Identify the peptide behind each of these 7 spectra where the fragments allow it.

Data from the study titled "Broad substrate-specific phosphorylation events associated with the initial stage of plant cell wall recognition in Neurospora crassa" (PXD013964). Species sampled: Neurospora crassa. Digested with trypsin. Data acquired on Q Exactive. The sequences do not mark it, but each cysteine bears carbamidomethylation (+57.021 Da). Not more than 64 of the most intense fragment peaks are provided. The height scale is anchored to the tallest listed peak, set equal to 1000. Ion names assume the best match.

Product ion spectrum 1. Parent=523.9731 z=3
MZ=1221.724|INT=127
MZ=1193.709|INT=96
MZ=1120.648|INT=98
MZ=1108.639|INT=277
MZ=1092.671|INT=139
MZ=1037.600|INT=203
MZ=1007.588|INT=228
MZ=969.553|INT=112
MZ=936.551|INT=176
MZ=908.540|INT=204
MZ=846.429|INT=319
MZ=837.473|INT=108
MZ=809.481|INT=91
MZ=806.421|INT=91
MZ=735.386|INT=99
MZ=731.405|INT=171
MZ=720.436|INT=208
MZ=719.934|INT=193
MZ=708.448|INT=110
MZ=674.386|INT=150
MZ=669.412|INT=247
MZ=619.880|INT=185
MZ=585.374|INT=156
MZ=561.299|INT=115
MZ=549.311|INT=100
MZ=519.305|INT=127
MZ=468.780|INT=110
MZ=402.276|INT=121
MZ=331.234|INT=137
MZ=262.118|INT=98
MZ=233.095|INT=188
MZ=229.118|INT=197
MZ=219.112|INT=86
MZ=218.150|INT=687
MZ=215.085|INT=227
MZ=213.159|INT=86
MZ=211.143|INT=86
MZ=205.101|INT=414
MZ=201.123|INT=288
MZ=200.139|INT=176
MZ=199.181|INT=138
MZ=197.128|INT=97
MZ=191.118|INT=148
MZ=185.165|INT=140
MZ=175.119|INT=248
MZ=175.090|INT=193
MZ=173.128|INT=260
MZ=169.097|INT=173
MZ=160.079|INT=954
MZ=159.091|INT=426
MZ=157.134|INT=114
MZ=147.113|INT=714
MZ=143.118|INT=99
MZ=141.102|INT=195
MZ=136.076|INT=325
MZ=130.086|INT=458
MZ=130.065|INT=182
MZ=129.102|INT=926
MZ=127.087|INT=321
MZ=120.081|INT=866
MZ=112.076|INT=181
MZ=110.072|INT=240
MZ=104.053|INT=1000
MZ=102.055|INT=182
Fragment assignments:
Imm-E	102.055
Imm-M	104.053
y(1)-H2O	129.102
y(1)-NH3	130.086
y(1)	147.113
y(2)-H2O	200.139
y(2)-NH3	201.123
a(2)	205.101
b(2)-H2O	215.085
y(2)	218.150
b(2)	233.095
y(3)	331.234
y(4)	402.276
y(11)(2+)	619.880
y(12)(2+)	669.412
y(13)(2+)	719.934
y(13)(2+)+i	720.436
y(9)	969.553
y(10)-NH3	1108.639
y(11)-NH3	1221.724
Proposed peptides:
* MTVLRPELVEALAK (prob. 99%)
Error: +0.9 ppm; Bonds covered: 8 of 13

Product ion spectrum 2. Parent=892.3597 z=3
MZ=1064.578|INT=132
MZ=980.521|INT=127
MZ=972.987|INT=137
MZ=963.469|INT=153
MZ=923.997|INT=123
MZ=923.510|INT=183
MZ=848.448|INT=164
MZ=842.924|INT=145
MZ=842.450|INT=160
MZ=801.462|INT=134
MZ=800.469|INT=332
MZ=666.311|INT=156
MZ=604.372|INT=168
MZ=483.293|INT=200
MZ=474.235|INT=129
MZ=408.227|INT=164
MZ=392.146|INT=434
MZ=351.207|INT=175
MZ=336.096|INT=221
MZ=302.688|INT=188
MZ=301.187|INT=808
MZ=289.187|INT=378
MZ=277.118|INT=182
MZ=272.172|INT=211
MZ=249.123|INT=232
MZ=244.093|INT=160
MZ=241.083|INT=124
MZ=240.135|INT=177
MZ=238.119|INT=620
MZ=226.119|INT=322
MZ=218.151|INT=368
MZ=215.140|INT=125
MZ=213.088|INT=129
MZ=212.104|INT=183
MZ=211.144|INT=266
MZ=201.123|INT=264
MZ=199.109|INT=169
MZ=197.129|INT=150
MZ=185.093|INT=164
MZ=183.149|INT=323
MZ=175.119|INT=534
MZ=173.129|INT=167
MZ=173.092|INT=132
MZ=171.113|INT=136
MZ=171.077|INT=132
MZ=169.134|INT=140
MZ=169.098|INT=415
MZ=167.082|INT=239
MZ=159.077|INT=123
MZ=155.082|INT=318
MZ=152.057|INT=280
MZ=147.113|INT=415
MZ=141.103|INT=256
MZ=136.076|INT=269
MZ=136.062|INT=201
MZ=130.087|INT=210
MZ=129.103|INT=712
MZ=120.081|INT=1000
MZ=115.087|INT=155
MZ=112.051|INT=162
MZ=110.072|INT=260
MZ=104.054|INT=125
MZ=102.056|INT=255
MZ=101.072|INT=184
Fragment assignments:
Imm-E	102.056
Imm-M	104.054
Imm-F	120.081
y(1)-H2O	129.103
y(1)-NH3	130.087
y(1)	147.113
y(2)-NH3	201.123
y(2)	218.151
a(2)	249.123
b(2)	277.118
y(3)	289.187
y(6)(2+)	302.688
b(3)	392.146
y(6)	604.372
y(8)	848.448
y(9)	963.469
Proposed peptides:
* FEDMGFSGSIEEDS(+79.97)TDDETTLAAK (prob. 45%)
* FEDMGFSGSIEEDST(+79.97)DDETTLAAK (prob. 15%)
* FEDMGFS(+79.97)GSIEEDSTDDETTLAAK (prob. 15%)
* FEDMGFSGS(+79.97)IEEDSTDDETTLAAK (prob. 15%)
The doubt is over which residue is modified.

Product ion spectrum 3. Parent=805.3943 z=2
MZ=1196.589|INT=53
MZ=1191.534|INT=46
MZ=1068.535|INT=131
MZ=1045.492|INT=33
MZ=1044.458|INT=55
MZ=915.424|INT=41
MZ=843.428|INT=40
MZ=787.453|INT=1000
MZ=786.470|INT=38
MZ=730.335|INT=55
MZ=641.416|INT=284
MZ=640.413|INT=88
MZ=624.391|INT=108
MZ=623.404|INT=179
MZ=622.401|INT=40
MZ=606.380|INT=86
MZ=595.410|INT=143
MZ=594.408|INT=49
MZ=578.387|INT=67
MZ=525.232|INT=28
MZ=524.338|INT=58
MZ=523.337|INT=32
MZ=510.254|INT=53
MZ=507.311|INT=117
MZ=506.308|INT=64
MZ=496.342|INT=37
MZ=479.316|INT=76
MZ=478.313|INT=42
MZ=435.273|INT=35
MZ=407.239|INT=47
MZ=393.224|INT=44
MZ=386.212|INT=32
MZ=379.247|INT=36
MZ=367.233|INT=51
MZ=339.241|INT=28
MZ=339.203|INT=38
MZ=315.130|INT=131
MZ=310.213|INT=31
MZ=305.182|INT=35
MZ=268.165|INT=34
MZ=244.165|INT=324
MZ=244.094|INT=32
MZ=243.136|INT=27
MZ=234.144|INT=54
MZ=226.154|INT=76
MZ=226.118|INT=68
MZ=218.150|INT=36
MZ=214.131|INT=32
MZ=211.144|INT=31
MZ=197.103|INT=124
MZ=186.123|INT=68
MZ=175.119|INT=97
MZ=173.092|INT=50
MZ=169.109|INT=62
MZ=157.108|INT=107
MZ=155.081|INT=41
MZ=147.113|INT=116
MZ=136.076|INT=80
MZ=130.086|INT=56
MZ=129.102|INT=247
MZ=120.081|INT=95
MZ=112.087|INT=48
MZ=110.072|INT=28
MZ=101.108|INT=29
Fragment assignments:
Imm-K	101.108
y(1)-H2O	129.102
y(1)-NH3	130.086
Imm-Y	136.076
y(1)	147.113
a(2)	173.092
y(2)	218.150
b(3)	315.130
y(4)	510.254
b(6)-NH3	525.232
y(6)	730.335
y(7)	843.428
y(9)	1068.535
y(11)	1196.589
Proposed peptides:
* AENVGAPQLGYYEAK (prob. 99%)
Error: -2.7 ppm; Bonds covered: 8 of 14

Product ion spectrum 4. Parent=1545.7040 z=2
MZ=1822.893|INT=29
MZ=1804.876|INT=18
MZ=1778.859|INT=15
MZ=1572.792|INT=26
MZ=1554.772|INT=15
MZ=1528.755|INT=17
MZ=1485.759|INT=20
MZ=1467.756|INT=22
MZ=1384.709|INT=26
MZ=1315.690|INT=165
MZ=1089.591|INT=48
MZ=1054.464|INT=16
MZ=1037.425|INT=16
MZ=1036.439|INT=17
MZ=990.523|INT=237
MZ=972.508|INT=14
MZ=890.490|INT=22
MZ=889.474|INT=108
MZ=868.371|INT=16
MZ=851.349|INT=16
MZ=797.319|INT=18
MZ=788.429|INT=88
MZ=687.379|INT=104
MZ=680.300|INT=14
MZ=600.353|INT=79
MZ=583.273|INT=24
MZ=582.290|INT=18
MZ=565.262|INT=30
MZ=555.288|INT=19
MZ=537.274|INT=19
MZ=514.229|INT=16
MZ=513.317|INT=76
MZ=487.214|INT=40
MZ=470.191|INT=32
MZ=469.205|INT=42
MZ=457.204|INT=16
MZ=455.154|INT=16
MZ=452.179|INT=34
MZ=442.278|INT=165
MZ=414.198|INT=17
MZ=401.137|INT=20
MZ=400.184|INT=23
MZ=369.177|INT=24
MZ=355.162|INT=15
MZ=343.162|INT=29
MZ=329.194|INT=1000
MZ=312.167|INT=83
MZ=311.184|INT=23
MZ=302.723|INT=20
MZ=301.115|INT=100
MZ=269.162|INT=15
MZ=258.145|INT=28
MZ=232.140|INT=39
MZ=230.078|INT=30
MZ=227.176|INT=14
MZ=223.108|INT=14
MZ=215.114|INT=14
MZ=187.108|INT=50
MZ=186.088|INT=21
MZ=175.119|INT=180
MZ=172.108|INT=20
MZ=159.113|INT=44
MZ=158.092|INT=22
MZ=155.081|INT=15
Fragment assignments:
PG internal	155.081
y(1)-NH3	158.092
a(2)	159.113
y(1)	175.119
AN internal	186.088
b(2)	187.108
y(2)-NH3	215.114
ND internal	230.078
y(2)	232.140
b(3)	258.145
AND internal	301.115
y(3)-H2O	311.184
y(3)-NH3	312.167
y(3)	329.194
NDL internal	343.162
b(4)-NH3	355.162
VAND internal	400.184
ANDL internal	414.198
y(4)	442.278
NDLN internal	457.204
b(5)-H2O	469.205
b(5)-NH3	470.191
b(5)	487.214
y(5)	513.317
b(6)-H2O	582.290
b(6)-NH3	583.273
y(6)	600.353
y(7)	687.379
y(8)	788.429
y(9)	889.474
y(10)-H2O	972.508
y(10)	990.523
y(11)	1089.591
y(13)	1315.690
y(14)-H3PO4	1384.709
y(15)-H3PO4	1485.759
y(16)-H3PO4	1572.792
y(18)-H3PO4	1822.893
Proposed peptides:
* SVANDLNGNDAVSYSTS(+79.97)PEVTTTSSALPGR (prob. 90%)
Error: +3.5 ppm; Bonds covered: 15 of 29

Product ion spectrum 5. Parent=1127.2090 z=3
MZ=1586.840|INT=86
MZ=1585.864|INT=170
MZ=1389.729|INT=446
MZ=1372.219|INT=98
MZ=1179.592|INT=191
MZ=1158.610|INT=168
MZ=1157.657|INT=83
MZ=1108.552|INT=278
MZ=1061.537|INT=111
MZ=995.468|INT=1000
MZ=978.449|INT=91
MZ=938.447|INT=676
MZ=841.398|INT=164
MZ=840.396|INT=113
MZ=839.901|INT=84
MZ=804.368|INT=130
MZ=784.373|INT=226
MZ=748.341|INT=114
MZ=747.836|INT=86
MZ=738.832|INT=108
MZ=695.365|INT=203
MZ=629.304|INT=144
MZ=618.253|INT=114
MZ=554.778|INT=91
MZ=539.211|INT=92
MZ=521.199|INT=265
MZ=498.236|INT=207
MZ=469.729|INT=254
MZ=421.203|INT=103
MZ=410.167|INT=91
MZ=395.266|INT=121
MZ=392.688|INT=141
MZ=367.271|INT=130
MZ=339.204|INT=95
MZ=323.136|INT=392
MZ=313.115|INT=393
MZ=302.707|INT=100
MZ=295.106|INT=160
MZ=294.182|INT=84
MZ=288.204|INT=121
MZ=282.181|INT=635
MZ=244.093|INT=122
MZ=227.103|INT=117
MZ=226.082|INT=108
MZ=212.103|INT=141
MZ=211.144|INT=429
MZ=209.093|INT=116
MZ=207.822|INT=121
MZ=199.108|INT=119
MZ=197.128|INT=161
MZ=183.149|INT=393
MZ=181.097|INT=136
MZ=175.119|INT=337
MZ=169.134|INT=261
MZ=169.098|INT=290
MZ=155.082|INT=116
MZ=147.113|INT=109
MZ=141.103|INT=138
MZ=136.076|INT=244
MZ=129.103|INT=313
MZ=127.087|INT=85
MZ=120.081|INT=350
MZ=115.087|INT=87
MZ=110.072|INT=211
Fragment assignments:
Imm-H	110.072
Imm-F	120.081
GP-CO internal	127.087
AP-CO internal	141.103
GP internal	155.082
AP internal	169.098
PV-CO internal	169.134
y(1)	175.119
PL-CO internal	183.149
PV internal	197.128
a(2)	199.108
b(2)-H2O	209.093
PL internal	211.144
PN internal	212.103
NE-H2O internal	226.082
b(2)	227.103
NE internal	244.093
IAP internal	282.181
PVP internal	294.182
b(3)-H2O	323.136
AIGP internal	339.204
y(8)(2+)	392.688
PLAI internal	395.266
y(9)(2+)	421.203
y(10)(2+)	469.729
y(11)(2+)	498.236
b(5)-H3PO4	539.211
y(12)(2+)	554.778
PPPEAH internal	629.304
y(15)(2+)	695.365
y(8)	784.373
y(9)	841.398
y(10)	938.447
y(11)-NH3	978.449
y(11)	995.468
y(12)	1108.552
y(13)	1179.592
y(28)(2+)	1372.219
y(15)	1389.729
y(17)	1585.864
Proposed peptides:
* EPNES(+79.97)PPPEAHPTFIAPVPLAIGPGPGSGSSHR (prob. 85%)
Error: +0.5 ppm; Bonds covered: 11 of 32

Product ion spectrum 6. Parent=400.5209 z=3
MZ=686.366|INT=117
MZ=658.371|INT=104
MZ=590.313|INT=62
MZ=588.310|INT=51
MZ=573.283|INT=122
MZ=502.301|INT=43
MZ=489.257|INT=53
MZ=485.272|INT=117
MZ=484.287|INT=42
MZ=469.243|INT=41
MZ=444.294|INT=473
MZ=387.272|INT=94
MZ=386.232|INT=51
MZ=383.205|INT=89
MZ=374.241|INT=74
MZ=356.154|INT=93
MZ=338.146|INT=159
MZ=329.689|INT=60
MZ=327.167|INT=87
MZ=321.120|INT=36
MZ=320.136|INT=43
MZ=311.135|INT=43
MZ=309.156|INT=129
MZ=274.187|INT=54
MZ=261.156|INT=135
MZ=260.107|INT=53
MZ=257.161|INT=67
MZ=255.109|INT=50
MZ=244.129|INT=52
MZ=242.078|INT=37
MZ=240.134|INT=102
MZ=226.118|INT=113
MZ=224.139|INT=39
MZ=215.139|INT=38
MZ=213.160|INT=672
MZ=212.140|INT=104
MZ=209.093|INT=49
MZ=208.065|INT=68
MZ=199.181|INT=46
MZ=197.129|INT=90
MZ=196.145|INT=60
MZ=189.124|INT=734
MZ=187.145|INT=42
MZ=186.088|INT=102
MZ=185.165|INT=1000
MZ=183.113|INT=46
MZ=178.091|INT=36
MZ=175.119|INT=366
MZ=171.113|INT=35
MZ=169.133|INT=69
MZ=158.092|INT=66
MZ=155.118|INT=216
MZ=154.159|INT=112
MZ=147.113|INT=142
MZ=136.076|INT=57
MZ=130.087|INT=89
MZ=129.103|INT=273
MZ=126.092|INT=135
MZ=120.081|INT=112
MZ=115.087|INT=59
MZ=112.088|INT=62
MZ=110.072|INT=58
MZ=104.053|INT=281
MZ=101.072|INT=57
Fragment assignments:
Imm-Q	101.072
Imm-M	104.053
y(1)-H2O	129.103
y(1)-NH3	130.087
y(1)	147.113
a(2)	158.092
b(2)	186.088
y(2)-NH3	244.129
b(3)-H3PO4	255.109
y(2)	261.156
b(4)-H3PO4	356.154
y(3)	374.241
b(5)-H3PO4	469.243
y(4)-H2O	484.287
y(4)-NH3	485.272
y(4)	502.301
Proposed peptides:
* ANS(+79.97)TIMQLNK (prob. 60%)
* ANST(+79.97)IMQLNK (prob. 40%)
The doubt is over which residue is modified.

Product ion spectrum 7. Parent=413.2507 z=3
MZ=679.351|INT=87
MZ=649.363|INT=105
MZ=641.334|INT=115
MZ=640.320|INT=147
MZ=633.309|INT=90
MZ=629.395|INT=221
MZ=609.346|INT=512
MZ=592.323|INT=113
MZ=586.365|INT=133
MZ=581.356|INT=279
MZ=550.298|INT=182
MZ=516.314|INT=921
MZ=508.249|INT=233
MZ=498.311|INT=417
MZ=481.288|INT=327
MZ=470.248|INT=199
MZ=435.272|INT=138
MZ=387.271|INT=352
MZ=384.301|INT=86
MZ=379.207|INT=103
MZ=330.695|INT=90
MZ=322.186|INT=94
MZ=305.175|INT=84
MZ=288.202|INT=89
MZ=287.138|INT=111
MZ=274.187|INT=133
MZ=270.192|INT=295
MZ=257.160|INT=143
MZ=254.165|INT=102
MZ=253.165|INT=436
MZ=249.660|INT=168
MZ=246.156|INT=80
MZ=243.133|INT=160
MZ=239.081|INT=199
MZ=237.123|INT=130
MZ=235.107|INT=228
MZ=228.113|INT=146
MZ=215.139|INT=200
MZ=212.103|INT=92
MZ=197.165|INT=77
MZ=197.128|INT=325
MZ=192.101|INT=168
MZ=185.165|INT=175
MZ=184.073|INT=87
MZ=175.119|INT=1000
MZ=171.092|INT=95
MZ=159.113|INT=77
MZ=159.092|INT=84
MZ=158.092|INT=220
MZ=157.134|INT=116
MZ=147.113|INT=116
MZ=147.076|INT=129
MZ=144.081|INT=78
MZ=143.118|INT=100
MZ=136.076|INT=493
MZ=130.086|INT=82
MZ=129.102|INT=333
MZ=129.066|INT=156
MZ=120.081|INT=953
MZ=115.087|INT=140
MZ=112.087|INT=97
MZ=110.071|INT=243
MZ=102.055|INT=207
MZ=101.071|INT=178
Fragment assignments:
Imm-Q	101.071
Imm-E	102.055
Imm-R-NH3	112.087
y(1)-NH3	158.092
y(1)	175.119
b(2)-NH3	253.165
y(2)-NH3	257.160
b(2)	270.192
y(2)	274.187
b(5)(2+)	305.175
y(3)	387.271
b(4)	481.288
y(4)	516.314
b(5)-NH3	592.323
b(5)	609.346
y(5)	629.395
Proposed peptides:
* IRPNQIELVR (prob. 99%)
Error: +0.0 ppm; Bonds covered: 7 of 9